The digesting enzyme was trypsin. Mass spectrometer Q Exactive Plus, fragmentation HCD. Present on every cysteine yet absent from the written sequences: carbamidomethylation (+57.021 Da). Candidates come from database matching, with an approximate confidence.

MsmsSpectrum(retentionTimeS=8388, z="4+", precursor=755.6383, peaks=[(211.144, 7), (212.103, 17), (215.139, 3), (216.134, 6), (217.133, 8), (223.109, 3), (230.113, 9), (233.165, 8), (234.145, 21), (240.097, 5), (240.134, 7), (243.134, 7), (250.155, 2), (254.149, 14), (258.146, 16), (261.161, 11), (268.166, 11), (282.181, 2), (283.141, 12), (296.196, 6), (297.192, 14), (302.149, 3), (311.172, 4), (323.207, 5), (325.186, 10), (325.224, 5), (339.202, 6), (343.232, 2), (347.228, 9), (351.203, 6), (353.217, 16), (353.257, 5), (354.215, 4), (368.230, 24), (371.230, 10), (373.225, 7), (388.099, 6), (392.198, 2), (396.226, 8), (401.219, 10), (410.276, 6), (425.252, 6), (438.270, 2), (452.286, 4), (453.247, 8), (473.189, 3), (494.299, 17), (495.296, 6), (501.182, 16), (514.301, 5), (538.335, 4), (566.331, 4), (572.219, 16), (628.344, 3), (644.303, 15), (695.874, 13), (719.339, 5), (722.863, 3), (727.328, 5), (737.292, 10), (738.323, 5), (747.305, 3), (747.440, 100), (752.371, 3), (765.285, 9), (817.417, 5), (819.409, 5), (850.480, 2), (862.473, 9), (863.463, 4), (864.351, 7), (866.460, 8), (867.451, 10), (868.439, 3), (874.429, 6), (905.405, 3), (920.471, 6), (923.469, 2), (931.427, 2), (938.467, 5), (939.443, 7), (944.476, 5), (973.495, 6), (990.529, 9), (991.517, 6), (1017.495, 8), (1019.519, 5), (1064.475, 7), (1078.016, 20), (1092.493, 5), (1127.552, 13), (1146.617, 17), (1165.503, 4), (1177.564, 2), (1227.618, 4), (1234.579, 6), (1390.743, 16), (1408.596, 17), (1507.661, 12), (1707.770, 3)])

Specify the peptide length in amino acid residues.
Its length is 31 residues.

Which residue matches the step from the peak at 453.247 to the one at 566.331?
Gap: 113.084 | Match: leucine or isoleucine (L/I) | Residue mass: 113.084

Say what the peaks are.
234.145  y2
347.228  y3
494.299  y4
747.440  y7
862.473  y8
990.529  y9
1146.617  y11
1390.743  y13
695.874  y13(2+)
1078.016  y21(2+)
1127.552  y22(2+)
1227.618  y24(2+)
283.141  b4
396.226  b5
453.247  b6
566.331  b7
216.134  y2-H2O
973.495  y9-NH3
368.230  a5
425.252  a6
538.335  a7
212.103  GGP internal
240.134  GLS-H2O internal
254.149  PGV internal
258.146  GLS internal
268.166  GPL internal
302.149  PFG internal
325.186  GGPL internal
371.230  LGLS internal
401.219  PFGV internal
514.301  PGVFI internal
644.303  PFGVQD internal

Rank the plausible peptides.
AGGPLGLSIVGGSDHSSHPFGVQDPGVFISK
Conf.: very high, 99%

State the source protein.
Protein scribble homolog (Scrib, Q80U72), residues 996 to 1026.